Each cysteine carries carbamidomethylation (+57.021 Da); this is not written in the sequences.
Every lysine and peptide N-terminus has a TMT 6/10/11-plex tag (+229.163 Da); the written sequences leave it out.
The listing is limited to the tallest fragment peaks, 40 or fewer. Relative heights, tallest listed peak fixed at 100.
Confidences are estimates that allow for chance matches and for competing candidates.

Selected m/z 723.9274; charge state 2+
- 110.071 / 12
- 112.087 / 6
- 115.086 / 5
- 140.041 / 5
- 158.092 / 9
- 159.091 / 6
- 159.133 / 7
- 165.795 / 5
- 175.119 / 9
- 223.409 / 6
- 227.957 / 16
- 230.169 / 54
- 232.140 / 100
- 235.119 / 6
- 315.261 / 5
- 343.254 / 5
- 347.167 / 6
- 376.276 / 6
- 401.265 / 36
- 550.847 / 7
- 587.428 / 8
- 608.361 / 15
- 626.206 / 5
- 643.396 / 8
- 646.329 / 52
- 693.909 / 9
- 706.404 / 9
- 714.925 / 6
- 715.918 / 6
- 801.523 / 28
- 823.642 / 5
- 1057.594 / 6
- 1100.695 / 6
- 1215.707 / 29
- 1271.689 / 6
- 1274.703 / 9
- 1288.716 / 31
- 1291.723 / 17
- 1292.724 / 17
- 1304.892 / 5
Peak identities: 232.140: y2, 230.169: cleaved tag, 646.329: y5, 1215.707: b6, 801.523: b3, 608.361: b6^2, 158.092: y1-NH3, 175.119: y1, 587.428: b1, 550.847: b5^2, 347.167: y3, 714.925: prec-H2O^2, 1100.695: b5, 112.087: imm. R-NH3, 159.091: imm. W
Interpretation: KVDWLDGR
Match probability: 98%
Elemental formula: C60[13C]8H109N15[15N]2O17; Theoretical neutral mass: 1445.8396 Da; Precursor mass error: +0.4 ppm; Explained intensity: 58%; Cleavages seen: 5 of 7; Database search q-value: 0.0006; Source protein: HL04814p (slf, Q8SZK9); Location: 69-76

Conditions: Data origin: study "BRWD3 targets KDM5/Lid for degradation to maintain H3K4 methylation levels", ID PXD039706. The biological source of the sample is Drosophila melanogaster. Conditions of this sample: material: embryos; time: 18-24 h after egg laying; extract: anti-HA immunoprecipitation; mixed conditions: BRWD3-HA IP and Oregon-R control IP, 3 replicates each. Proteins were cut into peptides with trypsin. Acquired on Orbitrap Fusion with HCD.